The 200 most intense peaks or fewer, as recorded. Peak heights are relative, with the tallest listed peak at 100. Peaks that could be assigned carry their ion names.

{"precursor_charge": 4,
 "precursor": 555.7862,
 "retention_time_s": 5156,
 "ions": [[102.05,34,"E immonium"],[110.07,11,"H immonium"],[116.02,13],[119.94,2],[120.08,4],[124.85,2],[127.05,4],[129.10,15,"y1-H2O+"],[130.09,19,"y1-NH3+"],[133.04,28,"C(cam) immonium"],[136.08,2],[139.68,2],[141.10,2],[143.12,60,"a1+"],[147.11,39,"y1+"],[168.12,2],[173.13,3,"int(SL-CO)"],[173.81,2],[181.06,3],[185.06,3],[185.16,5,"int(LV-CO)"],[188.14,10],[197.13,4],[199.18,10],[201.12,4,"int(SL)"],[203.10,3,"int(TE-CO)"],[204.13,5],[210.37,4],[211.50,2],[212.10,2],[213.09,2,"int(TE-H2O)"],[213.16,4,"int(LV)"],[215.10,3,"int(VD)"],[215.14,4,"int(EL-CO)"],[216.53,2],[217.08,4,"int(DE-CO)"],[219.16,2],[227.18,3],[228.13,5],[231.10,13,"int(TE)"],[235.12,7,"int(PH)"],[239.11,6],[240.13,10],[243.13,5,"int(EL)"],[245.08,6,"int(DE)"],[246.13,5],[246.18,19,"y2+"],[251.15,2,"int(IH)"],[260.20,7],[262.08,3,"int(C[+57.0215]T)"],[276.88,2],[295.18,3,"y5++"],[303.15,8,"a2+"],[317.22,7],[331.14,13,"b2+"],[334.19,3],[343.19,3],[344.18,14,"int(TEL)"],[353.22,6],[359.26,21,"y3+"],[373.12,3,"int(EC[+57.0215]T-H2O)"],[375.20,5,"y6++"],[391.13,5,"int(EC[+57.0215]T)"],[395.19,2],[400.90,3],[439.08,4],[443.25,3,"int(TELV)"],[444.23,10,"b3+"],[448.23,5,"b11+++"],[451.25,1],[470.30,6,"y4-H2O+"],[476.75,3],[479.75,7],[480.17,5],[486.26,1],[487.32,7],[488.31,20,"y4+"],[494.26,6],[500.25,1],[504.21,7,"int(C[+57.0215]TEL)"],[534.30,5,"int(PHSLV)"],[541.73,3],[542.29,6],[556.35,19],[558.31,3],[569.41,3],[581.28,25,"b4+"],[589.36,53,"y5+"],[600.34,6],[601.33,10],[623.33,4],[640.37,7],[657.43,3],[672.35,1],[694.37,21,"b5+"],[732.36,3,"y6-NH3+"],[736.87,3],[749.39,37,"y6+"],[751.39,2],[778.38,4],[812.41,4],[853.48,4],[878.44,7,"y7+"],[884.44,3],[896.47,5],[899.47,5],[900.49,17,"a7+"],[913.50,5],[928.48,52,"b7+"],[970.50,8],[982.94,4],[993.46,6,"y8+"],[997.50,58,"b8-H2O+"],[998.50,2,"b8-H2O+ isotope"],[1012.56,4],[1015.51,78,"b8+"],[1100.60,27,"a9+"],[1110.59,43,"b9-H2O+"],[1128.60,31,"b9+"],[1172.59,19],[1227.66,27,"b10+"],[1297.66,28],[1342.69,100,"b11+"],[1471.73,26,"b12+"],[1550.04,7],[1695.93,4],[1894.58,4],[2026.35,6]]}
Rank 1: [+57.0215]-LC[+57.0215]IHLPHSLVDEC[+57.0215]TELVK
Probability: 90%
Next best: none in contention
Mods: carbamidomethylation on the N-terminus, carbamidomethylation on C2 and carbamidomethylation on C13 | Protein's organism: Apis mellifera | Measured neutral mass: 2219.116 Da | Order not shown by the fragments: L1-C2, P6-H7

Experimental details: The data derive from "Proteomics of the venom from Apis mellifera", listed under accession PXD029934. Sample from Apis mellifera. Conditions of this sample: material: crude venom. The protein sample was treated with trypsin for digestion. Recorded on Q Exactive HF-X.